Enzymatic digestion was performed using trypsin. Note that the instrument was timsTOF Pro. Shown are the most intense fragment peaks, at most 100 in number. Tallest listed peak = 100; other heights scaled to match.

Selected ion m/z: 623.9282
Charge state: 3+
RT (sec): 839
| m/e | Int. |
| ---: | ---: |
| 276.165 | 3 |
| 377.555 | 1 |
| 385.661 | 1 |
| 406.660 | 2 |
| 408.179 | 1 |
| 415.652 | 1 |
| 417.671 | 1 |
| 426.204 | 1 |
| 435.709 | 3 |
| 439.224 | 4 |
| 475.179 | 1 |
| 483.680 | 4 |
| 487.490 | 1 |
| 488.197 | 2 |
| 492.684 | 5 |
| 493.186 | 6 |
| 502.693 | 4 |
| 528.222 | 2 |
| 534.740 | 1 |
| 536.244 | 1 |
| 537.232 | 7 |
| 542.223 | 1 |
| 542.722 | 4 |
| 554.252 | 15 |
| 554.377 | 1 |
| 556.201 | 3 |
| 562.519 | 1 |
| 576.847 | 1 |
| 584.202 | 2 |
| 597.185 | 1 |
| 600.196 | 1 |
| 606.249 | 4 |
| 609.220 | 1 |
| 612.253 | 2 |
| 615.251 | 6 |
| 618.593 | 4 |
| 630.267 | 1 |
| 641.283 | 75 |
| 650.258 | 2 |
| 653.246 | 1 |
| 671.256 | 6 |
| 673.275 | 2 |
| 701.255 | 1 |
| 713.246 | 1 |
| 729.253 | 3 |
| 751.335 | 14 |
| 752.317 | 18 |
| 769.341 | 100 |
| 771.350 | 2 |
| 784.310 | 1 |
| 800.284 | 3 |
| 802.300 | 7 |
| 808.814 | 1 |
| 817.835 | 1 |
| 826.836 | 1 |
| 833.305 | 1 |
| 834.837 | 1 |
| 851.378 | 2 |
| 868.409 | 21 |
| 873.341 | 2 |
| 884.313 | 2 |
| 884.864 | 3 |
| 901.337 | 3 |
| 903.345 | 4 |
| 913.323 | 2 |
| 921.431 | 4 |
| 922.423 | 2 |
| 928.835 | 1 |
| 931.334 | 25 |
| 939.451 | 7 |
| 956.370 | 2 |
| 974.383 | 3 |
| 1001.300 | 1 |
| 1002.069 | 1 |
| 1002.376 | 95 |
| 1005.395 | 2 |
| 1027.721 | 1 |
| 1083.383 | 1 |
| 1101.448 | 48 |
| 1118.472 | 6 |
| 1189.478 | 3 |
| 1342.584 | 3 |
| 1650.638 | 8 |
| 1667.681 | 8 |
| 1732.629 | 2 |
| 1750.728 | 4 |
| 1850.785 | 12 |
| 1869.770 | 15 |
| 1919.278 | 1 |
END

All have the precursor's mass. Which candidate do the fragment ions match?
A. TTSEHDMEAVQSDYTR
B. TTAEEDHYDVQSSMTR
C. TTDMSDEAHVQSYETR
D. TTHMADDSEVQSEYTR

Result: A, TTSEHDMEAVQSDYTR. b and y ions matched to peaks: 15 for A, 4 for B, 3 for C and 4 for D.

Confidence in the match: 99%
Assigned peaks:
276.165,y2+
439.224,y3+
492.684,b9-H2O++
534.740,y9++
536.244,y4-H2O+
537.232,y4-NH3+
542.223,b10-H2O++
554.252,y4+
606.249,b11-H2O++
615.251,b11++
641.283,y5+
650.258,b12-NH3++
653.246,b6-H2O+
671.256,b6+
751.335,y6-H2O+
752.317,y6-NH3+
769.341,y6+
802.300,b7+
851.378,y7-NH3+
868.409,y7+
884.864,y15++
903.345,a8+
913.323,b8-H2O+
921.431,y8-H2O+
922.423,y8-NH3+
931.334,b8+
939.451,y8+
974.383,a9+
1002.376,b9+
1101.448,b10+
1650.638,y14-NH3+
1667.681,y14+
1750.728,y15-H2O+
1869.770,prec+